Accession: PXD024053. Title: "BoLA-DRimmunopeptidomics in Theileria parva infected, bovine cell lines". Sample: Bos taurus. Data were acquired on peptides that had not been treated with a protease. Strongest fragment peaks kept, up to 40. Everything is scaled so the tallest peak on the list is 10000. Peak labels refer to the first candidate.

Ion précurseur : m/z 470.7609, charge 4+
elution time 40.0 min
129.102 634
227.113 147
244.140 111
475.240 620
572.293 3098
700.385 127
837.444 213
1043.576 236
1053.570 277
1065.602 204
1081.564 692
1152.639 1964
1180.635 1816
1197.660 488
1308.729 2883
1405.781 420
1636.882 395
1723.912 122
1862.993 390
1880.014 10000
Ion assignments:
475.240  y4
572.293  y5 +P
700.385  y6 +K
1043.576  y9 +PFV
1636.882  y14
244.140  b2 +SR
837.444  b7
1081.564  b9 +PF
1180.635  b10 +V
1308.729  b11 +K
1405.781  b12 +P
227.113  b2-17
1053.570  a9
1152.639  a10
1880.014  prec
Candidates, best first:
- SRPGPWRPFVKPGGWR - 90%
Modifications: none; Calculated monoisotopic mass: 1879.0118 Da; Error: +1.4 ppm; Matched intensity: 93%; Bonds covered: 6 of 15; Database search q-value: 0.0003; From protein: Eukaryotic translation initiation factor 3 subunit A (EIF3A, A0AAA9S6A7); Location: 1143-1158; Species: Bos taurus; Precursor neutral mass: 1879.014 Da; Stretches of unproven order: S1-R2, P3-R7, P8-F9, G13-R16